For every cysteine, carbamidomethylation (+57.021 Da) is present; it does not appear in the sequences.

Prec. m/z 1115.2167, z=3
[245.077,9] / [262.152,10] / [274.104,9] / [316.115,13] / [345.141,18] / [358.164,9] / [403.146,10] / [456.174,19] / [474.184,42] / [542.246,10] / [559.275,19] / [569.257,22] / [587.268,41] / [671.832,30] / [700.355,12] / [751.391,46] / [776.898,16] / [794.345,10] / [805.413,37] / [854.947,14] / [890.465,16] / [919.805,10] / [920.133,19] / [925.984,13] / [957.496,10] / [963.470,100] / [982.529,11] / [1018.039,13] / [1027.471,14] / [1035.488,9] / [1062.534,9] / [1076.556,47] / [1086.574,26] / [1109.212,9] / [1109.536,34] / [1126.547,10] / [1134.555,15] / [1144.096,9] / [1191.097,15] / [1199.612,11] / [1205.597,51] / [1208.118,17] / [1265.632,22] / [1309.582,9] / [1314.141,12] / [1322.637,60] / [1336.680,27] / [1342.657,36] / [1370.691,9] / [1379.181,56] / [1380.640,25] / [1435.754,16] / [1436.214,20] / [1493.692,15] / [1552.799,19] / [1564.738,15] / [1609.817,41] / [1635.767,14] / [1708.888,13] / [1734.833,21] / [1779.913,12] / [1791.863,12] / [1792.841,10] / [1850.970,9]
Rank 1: ASADEIINDQDHALAAVGPIHELPDYNWIR (prob. 0.99)
Formula: C148H223N41O48; Monoisotopic mass: 3342.6269 Da; Precursor mass error: +0.4 ppm; Bonds covered: 21 of 29; From protein: Mitochondrial Processing Peptidase beta subunit (MPP, D8LCM5); Position in protein: 445-474; Taxon: Ectocarpus siliculosus; Precursor neutral mass: 3342.628 Da; Order not shown by the fragments: A1-S2, A3-D4, P19-I20, P24-D25, Y26-R30
Fragment ions: 751.391 is y5, 963.470 is y7, 1076.556 is y8, 1205.597 is y9, 1342.657 is y10, 671.832 is y10²⁺, 1552.799 is y12, 776.898 is y12²⁺, 1609.817 is y13, 805.413 is y13²⁺, 1708.888 is y14, 854.947 is y14²⁺, 1779.913 is y15, 890.465 is y15²⁺, 1850.970 is y16, 925.984 is y16²⁺, 982.529 is y17²⁺, 1018.039 is y18²⁺, 1086.574 is y19²⁺, 1144.096 is y20²⁺, 1208.118 is y21²⁺, 1265.632 is y22²⁺, 1062.534 is y28³⁺, 345.141 is b4, 474.184 is b5, 587.268 is b6, 700.355 is b7, 1309.582 is b12, 1493.692 is b14, 1564.738 is b15, 1635.767 is b16, 1734.833 is b17, 1791.863 is b18, 1134.555 is b22²⁺, 1191.097 is b23²⁺, 1199.612 is y21-NH3²⁺, 1314.141 is y23-NH3²⁺, 1370.691 is y24-NH3²⁺, 456.174 is b5-H2O, 569.257 is b6-H2O, 559.275 is a6, 1109.212 is precursor-H2O³⁺, 1109.536 is precursor-NH3³⁺, 245.077 is int. DE, 274.104 is int. SAD, 316.115 is int. ADE, 358.164 is int. DEI, 403.146 is int. SADE

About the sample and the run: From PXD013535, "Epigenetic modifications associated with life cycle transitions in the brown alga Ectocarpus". The sample was taken from Ectocarpus siliculosus. Conditions of this sample: strain: Ec32; material: histones from isolated nuclei; extract: acid-extracted histones, SDS-PAGE gel band, protease digest. The enzyme used for digestion was trypsin. Data were collected with HCD fragmentation on Q Exactive HF-X.